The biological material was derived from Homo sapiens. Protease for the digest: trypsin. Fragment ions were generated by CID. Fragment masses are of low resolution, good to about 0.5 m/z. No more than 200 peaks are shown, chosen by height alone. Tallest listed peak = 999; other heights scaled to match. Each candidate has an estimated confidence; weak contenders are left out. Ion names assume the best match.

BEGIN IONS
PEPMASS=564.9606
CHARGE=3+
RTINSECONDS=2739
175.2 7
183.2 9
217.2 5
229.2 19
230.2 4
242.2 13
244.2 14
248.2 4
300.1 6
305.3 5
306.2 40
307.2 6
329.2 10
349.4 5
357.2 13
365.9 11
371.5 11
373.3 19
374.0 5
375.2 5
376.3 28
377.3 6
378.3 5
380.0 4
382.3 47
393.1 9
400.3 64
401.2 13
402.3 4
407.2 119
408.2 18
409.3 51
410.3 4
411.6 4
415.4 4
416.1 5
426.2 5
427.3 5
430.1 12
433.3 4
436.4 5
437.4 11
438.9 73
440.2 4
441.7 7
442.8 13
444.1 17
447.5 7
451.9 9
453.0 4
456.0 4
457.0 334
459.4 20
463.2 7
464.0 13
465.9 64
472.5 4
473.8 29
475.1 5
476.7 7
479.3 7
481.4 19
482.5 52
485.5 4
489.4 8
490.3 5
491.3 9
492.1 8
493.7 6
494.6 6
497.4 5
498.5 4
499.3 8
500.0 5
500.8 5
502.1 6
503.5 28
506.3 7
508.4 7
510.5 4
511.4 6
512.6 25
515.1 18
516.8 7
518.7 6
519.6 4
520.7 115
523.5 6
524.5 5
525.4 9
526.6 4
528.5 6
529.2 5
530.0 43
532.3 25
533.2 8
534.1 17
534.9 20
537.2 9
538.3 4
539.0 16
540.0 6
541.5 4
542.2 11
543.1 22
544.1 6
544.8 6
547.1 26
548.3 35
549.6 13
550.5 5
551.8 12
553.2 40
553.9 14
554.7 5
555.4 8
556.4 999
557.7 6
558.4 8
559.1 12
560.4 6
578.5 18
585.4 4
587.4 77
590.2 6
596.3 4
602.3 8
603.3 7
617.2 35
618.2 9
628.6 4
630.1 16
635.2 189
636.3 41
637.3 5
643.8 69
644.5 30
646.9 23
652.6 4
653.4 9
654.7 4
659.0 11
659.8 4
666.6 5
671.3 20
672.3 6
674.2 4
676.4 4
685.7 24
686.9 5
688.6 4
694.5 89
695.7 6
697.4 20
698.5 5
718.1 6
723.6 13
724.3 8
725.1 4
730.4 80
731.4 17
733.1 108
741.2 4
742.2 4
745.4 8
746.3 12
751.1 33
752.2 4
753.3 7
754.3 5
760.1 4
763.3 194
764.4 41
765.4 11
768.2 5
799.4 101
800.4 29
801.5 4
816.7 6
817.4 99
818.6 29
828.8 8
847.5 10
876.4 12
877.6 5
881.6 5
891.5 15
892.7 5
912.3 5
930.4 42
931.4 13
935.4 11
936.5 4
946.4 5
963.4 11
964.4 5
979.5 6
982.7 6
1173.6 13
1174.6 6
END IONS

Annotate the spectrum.
306.2 = y2; 382.3 = y6(2+); 407.2 = y3; 408.2 = y3 M+1; 438.9 = y7(2+); 457.0 = b6-H2O(2+); 465.9 = b6(2+); 482.5 = y8(2+); 520.7 = b7-H2O(2+) or y4; 587.4 = b8(2+); 635.2 = y5; 636.3 = y5 M+1; 643.8 = b9(2+); 694.5 = b10(2+); 730.4 = b4; 731.4 = b4 M+1; 763.3 = y6; 764.4 = y6 M+1; 799.4 = b5-H2O; 800.4 = b5-H2O M+1; 817.4 = b5; 818.6 = b5 M+1; 930.4 = b6; 931.4 = b6 M+1

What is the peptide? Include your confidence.
[TMT6plex]-EEELSLQDITMR
Confidence in the match: high